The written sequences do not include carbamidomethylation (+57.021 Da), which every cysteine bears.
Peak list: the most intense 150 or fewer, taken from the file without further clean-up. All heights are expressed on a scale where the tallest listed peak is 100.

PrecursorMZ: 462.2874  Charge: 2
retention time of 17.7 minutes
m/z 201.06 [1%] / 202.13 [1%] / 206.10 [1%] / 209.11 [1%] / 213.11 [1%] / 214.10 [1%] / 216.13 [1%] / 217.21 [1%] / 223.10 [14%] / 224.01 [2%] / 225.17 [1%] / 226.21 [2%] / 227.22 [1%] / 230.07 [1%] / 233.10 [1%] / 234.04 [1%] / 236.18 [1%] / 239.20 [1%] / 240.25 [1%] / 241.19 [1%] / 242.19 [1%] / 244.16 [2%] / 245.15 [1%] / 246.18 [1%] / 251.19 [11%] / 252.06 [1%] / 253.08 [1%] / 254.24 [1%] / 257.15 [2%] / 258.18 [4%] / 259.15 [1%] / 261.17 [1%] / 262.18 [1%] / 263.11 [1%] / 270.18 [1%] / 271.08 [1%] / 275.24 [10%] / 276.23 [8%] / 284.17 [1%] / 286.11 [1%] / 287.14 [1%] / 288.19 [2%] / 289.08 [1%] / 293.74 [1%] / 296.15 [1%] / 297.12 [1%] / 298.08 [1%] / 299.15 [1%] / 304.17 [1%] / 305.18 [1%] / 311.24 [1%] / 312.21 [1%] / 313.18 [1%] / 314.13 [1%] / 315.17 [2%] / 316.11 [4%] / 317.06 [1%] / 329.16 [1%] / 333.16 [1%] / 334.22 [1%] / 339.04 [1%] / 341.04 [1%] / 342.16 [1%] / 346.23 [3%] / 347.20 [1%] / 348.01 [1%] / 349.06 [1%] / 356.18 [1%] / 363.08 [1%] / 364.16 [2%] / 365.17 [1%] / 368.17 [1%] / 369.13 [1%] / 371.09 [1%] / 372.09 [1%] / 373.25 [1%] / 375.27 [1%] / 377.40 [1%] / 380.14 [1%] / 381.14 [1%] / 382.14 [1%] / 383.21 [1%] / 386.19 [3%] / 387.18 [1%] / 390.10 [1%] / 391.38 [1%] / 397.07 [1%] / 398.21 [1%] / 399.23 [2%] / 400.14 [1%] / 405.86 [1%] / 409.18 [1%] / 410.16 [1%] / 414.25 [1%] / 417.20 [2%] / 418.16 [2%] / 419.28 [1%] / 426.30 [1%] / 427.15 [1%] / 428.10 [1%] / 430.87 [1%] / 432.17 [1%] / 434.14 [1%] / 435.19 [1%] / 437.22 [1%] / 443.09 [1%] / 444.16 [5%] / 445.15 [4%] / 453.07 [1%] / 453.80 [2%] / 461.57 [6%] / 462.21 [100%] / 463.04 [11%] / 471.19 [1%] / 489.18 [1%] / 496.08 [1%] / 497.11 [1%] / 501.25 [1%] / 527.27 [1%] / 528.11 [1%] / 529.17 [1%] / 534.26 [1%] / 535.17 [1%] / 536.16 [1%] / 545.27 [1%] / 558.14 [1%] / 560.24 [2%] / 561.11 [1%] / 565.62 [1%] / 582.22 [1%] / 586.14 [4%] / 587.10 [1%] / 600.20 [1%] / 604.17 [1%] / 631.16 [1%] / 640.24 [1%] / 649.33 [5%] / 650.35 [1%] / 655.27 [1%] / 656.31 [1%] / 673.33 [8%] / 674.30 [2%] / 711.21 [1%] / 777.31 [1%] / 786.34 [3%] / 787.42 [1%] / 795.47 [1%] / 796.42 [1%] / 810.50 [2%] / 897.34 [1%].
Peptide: HILVADKK
Confidence: 0.98
Alternatives: -
Modified residues: none
Chemical formula: C42H74N12O11
Precursor error: +0.3 ppm
Matched intensity: 24%
From protein: Foldase protein PrsA (prsA, P24327)
Position in protein: 141-148
Cleavage: one end was not made by the enzyme
Residues the ladder does not order: V4-A5
Marked peaks:
223.10: a2
233.10: b2-H2O
251.19: b2
257.15: y2-H2O
258.18: y2-NH3
275.24: y2
346.23: b3-H2O
364.16: b3
365.17: b3 13C
390.10: y3
534.26: b5
560.24: y5
561.11: y5 13C
649.33: b6
650.35: b6 13C
673.33: y6
674.30: y6 13C
777.31: b7
786.34: y7
787.42: y7 13C

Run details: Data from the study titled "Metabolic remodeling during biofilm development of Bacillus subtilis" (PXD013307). Organism of origin: Bacillus subtilis subsp. subtilis NCIB 3610 = ATCC 6051 = DSM 10. The sample: strain: NCIB 3610; material: pellicle biofilm cells; time: 32 h. Digestion: trypsin. Fragmented by HCD. Fragment tolerance: 0.5 m/z.